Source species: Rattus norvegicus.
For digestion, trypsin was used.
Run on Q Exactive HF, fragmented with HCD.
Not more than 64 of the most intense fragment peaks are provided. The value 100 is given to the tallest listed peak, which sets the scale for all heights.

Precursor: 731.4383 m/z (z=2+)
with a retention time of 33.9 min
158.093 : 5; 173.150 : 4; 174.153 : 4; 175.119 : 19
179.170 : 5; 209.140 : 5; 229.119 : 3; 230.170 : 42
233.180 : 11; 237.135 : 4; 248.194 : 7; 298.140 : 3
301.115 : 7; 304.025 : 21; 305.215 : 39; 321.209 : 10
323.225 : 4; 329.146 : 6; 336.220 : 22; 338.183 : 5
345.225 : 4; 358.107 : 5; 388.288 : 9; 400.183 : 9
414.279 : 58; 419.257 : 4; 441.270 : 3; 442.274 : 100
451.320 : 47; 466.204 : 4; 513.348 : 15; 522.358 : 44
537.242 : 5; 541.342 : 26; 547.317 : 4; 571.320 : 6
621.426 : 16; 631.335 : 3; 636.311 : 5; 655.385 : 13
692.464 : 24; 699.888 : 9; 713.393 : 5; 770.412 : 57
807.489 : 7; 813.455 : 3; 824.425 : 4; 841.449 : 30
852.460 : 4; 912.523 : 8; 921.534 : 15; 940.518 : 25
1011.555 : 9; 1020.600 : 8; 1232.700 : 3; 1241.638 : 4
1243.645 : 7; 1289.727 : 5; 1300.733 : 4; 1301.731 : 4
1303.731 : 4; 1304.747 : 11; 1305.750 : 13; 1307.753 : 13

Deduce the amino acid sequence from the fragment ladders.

Neutral precursor mass: 1460.862 Da, from m/z 731.4383 at charge 2+.

y series, read from the C-terminus, beginning at water plus a proton (19.018):
y1 451.320: +432.302 = K(+304.21)
y2 522.358: +71.038 = A
y3 621.426: +99.068 = V
y4 692.464: +71.038 = A
y5 807.489: +115.025 = D
y6 921.534: +114.045 = N
y7 1020.600: +99.066 = V
Remainder from the last y ion to MH+: 441.27 = H with the terminal +304.21

Take a proton (1.007) as the start and read the b series from the N-terminus:
b1 442.274: +441.267 = H with the terminal +304.21
b2 541.342: +99.068 = V
b3 655.385: +114.043 = N
b4 770.412: +115.027 = D
b5 841.449: +71.037 = A
b6 940.518: +99.069 = V
b7 1011.555: +71.037 = A
What remains between the final b ion and the whole peptide (MH+, less water)? 432.30 = K(+304.21)

For the matched peptide, [TMTpro]-HVNDAVAK[TMTpro], the calculated mass is 1460.860 Da.

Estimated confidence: secure
Annotated peaks:
451.320: y1
522.358: y2
621.426: y3
692.464: y4
807.489: y5
921.534: y6
1020.600: y7
442.274: b1
541.342: b2
655.385: b3
770.412: b4
841.449: b5
940.518: b6
1011.555: b7
824.425: b5-NH3
414.279: a1
513.348: a2
813.455: a5
912.523: a6
301.115: int. NDA
329.146: int. VND
400.183: int. VNDA
305.215: tag ion